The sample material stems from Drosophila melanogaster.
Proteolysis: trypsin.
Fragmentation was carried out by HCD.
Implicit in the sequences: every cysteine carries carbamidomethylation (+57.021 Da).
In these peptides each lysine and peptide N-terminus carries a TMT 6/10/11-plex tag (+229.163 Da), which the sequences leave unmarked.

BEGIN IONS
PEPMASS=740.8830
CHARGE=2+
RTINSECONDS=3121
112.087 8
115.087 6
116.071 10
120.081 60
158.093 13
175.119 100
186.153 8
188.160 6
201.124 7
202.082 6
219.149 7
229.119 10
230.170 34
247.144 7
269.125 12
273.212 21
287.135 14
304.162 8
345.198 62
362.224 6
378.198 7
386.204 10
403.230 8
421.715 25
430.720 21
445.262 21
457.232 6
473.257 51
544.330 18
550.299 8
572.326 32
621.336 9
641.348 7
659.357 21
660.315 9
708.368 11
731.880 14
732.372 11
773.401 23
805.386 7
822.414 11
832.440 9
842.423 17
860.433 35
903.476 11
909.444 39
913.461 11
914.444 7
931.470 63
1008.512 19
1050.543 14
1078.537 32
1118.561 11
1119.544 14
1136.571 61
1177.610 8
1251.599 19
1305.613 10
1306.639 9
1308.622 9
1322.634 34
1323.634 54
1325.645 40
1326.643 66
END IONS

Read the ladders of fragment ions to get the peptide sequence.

From precursor m/z 740.8830 and charge 2+, the neutral mass comes to 1479.751 Da.

Here is the y series, read from the C-terminus and starting from water plus a proton (19.018):
y1 175.119: +156.101 = R
y2 304.162: +129.043 = E
y3 403.230: +99.068 = V
y4 550.299: +147.069 = F
y5 621.336: +71.037 = A
y6 708.368: +87.032 = S
y7 822.414: +114.046 = N
y8 909.444: +87.030 = S
y9 1008.512: +99.068 = V
y10 1136.571: +128.059 = Q
MH+ minus the last y ion: 344.19 = D with the terminal +229.16

b series, read from the N-terminus, beginning at a proton (1.007):
b1 345.198: +344.191 = D with the terminal +229.16
b2 473.257: +128.059 = Q
b3 572.326: +99.069 = V
b4 659.357: +87.031 = S
b5 773.401: +114.044 = N
b6 860.433: +87.032 = S
b7 931.470: +71.037 = A
b8 1078.537: +147.067 = F
b9 1177.610: +99.073 = V
b10 1306.639: +129.029 = E
Last b ion to whole peptide (MH+, less water): 156.11 = R

The spectrum matches DQVSNSAFVER, whose calculated mass is 1479.752 Da.

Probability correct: 0.99
What each peak is: Imm-R-NH3 at 112.09, Imm-F at 120.08, y1-NH3 at 158.09, y1 at 175.12, internal-VE-CO at 201.12, internal-SN at 202.08, internal-FV-CO at 219.15, internal-VE at 229.12, tag ion at 230.17, internal-FV at 247.14, y2-NH3 at 287.14, y2 at 304.16, b1 at 345.20, y3-NH3 at 386.20, y3 at 403.23, a2 at 445.26, b2 at 473.26, a3 at 544.33, y4 at 550.30, b3 at 572.33, y5 at 621.34, b4-H2O at 641.35, b4 at 659.36, y6 at 708.37, p-H2O²⁺ at 731.88, p-NH3²⁺ at 732.37, b5 at 773.40, y7-NH3 at 805.39, y7 at 822.41, a6 at 832.44, b6-H2O at 842.42, b6 at 860.43, a7 at 903.48, y8 at 909.44, b7-H2O at 913.46, b7-NH3 at 914.44, b7 at 931.47, y9 at 1008.51, a8 at 1050.54, b8 at 1078.54, y10-H2O at 1118.56, y10-NH3 at 1119.54, y10 at 1136.57, b9 at 1177.61, b10 at 1306.64